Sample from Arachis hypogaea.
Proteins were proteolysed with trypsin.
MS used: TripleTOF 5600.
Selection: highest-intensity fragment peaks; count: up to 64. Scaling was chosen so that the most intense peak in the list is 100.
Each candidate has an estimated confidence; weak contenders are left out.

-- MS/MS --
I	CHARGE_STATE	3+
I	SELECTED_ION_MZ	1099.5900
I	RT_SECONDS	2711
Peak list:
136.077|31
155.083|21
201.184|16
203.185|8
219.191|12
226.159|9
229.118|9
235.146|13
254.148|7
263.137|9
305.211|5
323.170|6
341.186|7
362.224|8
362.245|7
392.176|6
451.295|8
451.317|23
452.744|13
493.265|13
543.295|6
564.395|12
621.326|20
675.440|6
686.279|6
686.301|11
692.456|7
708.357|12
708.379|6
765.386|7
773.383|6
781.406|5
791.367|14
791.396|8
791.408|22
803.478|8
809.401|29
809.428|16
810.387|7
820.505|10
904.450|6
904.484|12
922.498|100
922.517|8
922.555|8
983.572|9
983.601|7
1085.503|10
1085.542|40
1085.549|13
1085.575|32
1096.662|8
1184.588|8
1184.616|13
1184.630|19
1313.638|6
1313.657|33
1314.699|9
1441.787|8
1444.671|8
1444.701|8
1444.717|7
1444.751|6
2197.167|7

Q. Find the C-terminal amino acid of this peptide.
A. K (lysine).

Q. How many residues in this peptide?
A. Residue count: 24.

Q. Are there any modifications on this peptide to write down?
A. Yes. To report: an iTRAQ 8-plex tag on the N-terminus and an iTRAQ 8-plex tag on K24.

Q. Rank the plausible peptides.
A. (+304.21)-GMQSTIYVEMAPGVSTEDLYQQLK(+304.21) (0.99)

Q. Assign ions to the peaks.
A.
- 451.317: y1
- 226.159: y1(2+)
- 564.395: y2
- 692.456: y3
- 820.505: y4
- 983.572: y5
- 1096.662: y6
- 1441.787: y9
- 362.224: b1
- 493.265: b2
- 621.326: b3
- 708.357: b4
- 809.401: b5
- 922.498: b6
- 1085.549: b7
- 1184.630: b8
- 1313.657: b9
- 1444.717: b10
- 675.440: y3-NH3
- 803.478: y4-NH3
- 791.408: b5-H2O
- 904.484: b6-H2O
- 781.406: a5
- 229.118: VE internal
- 254.148: PGV internal
- 263.137: YV internal
- 392.176: YVE internal
- 136.077: Imm-Y
- 305.211: whole tag

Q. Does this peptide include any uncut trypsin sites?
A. None present.

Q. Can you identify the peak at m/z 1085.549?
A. The ion b7 gives the peak at m/z 1085.549; it corresponds to the first 7 residues (GMQSTIY), charge 1+.

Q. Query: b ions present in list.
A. b1, b2, b3, b4, b5, b6, b7, b8, b9 and b10.